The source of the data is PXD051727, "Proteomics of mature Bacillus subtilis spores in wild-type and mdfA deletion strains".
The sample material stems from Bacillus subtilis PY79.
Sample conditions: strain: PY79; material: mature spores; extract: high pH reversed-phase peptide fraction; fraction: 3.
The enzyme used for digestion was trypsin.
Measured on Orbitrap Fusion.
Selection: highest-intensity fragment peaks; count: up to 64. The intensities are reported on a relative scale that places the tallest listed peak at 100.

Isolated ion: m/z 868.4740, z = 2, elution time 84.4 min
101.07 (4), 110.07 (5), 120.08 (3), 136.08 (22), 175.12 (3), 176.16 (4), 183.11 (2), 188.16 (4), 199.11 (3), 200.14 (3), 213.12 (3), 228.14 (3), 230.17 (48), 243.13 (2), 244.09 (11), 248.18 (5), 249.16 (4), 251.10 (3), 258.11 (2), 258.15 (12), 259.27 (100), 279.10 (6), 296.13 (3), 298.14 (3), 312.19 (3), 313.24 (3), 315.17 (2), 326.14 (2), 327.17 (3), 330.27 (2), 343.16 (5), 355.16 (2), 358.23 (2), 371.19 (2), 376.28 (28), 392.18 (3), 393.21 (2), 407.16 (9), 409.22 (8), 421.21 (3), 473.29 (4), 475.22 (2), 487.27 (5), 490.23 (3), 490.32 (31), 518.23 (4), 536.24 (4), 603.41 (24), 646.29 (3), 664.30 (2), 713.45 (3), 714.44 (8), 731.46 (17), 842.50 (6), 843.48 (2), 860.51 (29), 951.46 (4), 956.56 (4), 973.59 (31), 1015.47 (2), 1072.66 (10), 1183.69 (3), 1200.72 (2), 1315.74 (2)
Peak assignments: 376.28 y1+; 490.32 y2+; 603.41 y3+; 731.46 y4+; 860.51 y5+; 973.59 y6+; 1072.66 y7+; 1200.72 y8+; 1315.74 y9+; 258.15 b3+; 421.21 b4+; 536.24 b5+; 664.30 b6+; 473.29 y2-NH3+; 713.45 y4-H2O+; 714.44 y4-NH3+; 842.50 y5-H2O+; 843.48 y5-NH3+; 956.56 y6-NH3+; 1183.69 y8-NH3+; 518.23 b5-H2O+; 646.29 b6-H2O+; 393.21 a4+; 200.14 internal QV-CO; 228.14 internal QV; 243.13 internal IE; 244.09 internal DQ; 251.10 internal YD-CO; 258.11 internal EQ; 279.10 internal YD; 343.16 internal DQV; 371.19 internal IEQ; 392.18 internal LYD; 407.16 internal YDQ; 101.07 Imm-Q; 136.08 Imm-Y; 230.17 tag ion
Sequences that fit:
1) SGLYDQVIEQLNK[TMT6plex]	0.99
Modified residues: a TMT 6/10/11-plex tag on K13
Monoisotopic mass: 1734.9355 Da
Intensity explained: 66%
Bonds covered: 10 of 12
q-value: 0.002
Protein: Probable NADH-dependent butanol dehydrogenase 1 (yugJ, O05239)
Protein positions: 45-57